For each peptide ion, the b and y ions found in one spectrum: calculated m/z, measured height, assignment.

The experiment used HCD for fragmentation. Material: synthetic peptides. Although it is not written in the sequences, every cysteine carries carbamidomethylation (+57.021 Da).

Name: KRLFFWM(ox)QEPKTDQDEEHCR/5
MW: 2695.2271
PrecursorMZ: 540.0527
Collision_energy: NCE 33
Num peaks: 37
175.1190 71 y1
201.0885 1 y4+++
236.6079 44 y3++
273.1815 6 b4++
285.2033 7 b2
301.1292 13 y4++
335.1496 57 y2
346.7158 10 b5++
365.6505 14 y5++
398.2874 4 b3
423.1640 7 y6++
439.7554 13 b6++
439.8545 3 y10+++
472.2085 100 y3
487.1932 10 y7++
513.2731 13 b7++
544.7067 14 y8++
557.9058 4 y13+++
575.2924 3 b13+++
577.3024 10 b8++
595.2305 41 y9++
601.2511 29 y4
606.9175 16 y14+++
641.8237 7 b9++
659.2780 14 y10++
668.9440 7 y15+++
692.4243 19 b5
707.8044 57 y11++
730.2937 17 y5
772.3257 4 y12++
836.3550 3 y13++
845.3206 13 y6
878.5035 6 b6
909.8727 3 y14++
973.3792 4 y7
1088.4061 4 y8
1189.4539 6 y9

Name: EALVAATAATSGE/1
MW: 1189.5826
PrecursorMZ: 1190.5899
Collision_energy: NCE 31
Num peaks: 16
201.0870 35 b2
205.0819 11 y2
292.1139 11 y3
314.1711 100 b3
393.1616 29 y4
413.2395 48 b4
464.1987 15 y5
484.2766 83 b5
535.2358 12 y6
555.3137 83 b6
636.2835 15 y7
656.3614 54 b7
707.3206 9 y8
727.3985 62 b8
798.4356 34 b9
899.4833 15 b10

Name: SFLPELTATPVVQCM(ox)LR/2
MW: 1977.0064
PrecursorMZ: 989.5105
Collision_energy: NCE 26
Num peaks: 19
235.1077 25 b2
348.1918 6 b3
574.2871 5 b5
687.3712 7 b6
723.3276 10 y5
767.3918 3 y13++
788.4189 5 b7
815.9182 61 y14++
822.3961 9 y6
859.4560 4 b8
872.4602 11 y15++
960.5037 4 b9
1018.5172 100 y8
1119.5649 43 y9
1190.6021 31 y10
1291.6497 45 y11
1404.7338 12 y12
1533.7764 4 y13
1630.8291 21 y14

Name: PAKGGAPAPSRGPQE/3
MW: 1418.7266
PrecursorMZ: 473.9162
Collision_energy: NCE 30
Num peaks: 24
148.0604 13 y1
169.0972 10 b2
241.6397 3 b6++
290.1661 45 b7++
297.1921 8 b3
325.6847 30 b8++
354.2136 1 b4
374.2110 1 b9++
385.6932 67 y7++
411.2350 4 b5
430.1932 1 y4
469.7382 4 y9++
482.2722 38 b6
495.7776 1 b11++
524.2883 4 b12++
579.3250 2 b7
586.2944 3 y5
636.8440 7 b14++
650.3621 23 b8
661.8442 1 y14++
673.3264 17 y6
770.3792 100 y7
841.4163 8 y8
938.4690 2 y9

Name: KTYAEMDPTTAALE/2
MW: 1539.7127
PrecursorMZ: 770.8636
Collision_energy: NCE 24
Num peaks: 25
148.0604 18 y1
230.1499 1 b2
261.1445 72 y2
332.1816 13 y3
393.2133 2 b3
403.2187 6 y4
464.2504 9 b4
468.7102 1 b8++
504.2664 4 y5
519.2341 1 b9++
569.7579 13 b10++
593.2930 10 b5
605.2764 54 b11++
640.7950 100 b12++
697.3370 27 b13++
702.3668 11 y7
724.3334 12 b6
817.3938 4 y8
839.3604 23 b7
948.4343 1 y9
1037.4608 11 b9
1138.5085 10 b10
1209.5457 21 b11
1280.5828 67 b12
1393.6667 3 b13

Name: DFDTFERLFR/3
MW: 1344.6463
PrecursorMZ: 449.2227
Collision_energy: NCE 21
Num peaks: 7
263.1026 7 b2
360.7112 2 y5++
378.1296 1 b3
434.2454 4 y6++
484.7693 19 y7++
542.2827 100 y8++
615.8170 3 y9++

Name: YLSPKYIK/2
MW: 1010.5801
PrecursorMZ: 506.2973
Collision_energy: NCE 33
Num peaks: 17
147.1128 21 y1
260.1969 7 y2
277.1547 41 b2
295.1708 6 b5++
324.7076 11 y5++
364.1867 7 b3
368.2236 24 y6++
423.2602 26 y3
424.7657 4 y7++
433.2445 7 b7++
551.3552 14 y4
589.3344 37 b5
648.4079 47 y5
735.4399 100 y6
752.3978 6 b6
848.5240 22 y7
865.4818 3 b7